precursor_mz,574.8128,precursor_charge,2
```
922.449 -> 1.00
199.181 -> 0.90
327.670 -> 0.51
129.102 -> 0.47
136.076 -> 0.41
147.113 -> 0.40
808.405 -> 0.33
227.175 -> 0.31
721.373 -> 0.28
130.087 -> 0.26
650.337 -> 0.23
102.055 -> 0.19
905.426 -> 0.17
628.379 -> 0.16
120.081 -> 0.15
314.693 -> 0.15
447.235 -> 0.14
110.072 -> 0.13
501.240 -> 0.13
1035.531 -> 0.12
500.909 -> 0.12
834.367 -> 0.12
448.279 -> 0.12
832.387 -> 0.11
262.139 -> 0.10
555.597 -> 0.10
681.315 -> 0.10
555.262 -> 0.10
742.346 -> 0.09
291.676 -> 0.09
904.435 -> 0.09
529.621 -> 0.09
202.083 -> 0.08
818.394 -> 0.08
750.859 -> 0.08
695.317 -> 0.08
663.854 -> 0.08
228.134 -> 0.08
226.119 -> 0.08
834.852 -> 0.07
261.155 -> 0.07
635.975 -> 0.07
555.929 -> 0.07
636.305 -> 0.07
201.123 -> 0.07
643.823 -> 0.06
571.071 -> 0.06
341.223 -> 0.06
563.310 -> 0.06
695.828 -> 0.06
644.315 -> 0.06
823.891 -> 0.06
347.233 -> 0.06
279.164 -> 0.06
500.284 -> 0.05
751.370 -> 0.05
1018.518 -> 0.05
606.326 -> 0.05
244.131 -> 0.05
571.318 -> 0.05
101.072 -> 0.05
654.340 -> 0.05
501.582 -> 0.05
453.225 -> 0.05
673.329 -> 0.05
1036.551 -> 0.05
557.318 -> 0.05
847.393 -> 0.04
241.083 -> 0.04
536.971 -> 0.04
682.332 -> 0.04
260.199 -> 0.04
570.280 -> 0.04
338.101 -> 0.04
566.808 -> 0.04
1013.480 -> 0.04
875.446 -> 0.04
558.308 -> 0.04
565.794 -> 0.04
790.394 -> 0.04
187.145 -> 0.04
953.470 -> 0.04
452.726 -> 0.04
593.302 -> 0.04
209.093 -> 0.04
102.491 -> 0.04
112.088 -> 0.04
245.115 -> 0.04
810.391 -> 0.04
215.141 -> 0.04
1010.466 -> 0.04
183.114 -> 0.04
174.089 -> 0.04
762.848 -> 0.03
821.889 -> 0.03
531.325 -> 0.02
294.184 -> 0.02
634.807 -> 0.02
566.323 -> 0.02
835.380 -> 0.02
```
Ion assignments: y1-18 (129.102), y1-17 (130.087), y1 (147.113), internal NS-28 (174.089), internal SL-18 (183.114), a2 (199.181), internal SL (201.123), internal NS (202.083), b2 (227.175), internal LN (228.134), y2 (260.199), b3 (341.223), y3 (347.233), y4 (448.279), y9-18^2+ (452.726), y5 (563.310), y6 (650.337), y7 (721.373), y8-18 (790.394), y8 (808.405), y9-18 (904.435), y9-17 (905.426), y9 (922.449), y10-17 (1018.518), y10 (1035.531)
Peptide matches: {"LLNSASDTSLK": "high, 99%"}
Modifications: none
Monoisotopic mass: 1147.6085 Da
Matched intensity: 48%
Bond coverage: 10 of 10
From protein: PH and SEC7 domain-containing protein 2 (Psd2, Q6P1I6)
Position in protein: 266-276
Protein's organism: Mus musculus
Residues whose order the peaks leave open: none

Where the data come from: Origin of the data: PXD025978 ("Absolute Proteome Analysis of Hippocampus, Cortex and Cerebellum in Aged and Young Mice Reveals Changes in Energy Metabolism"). The sample was prepared from Mus musculus. Recorded for this sample: strain: C57BL/10J; extract: SDS lysate, MED FASP LysC and trypsin digest. The proteins were cleaved with trypsin. Setup: Q Exactive HF, HCD.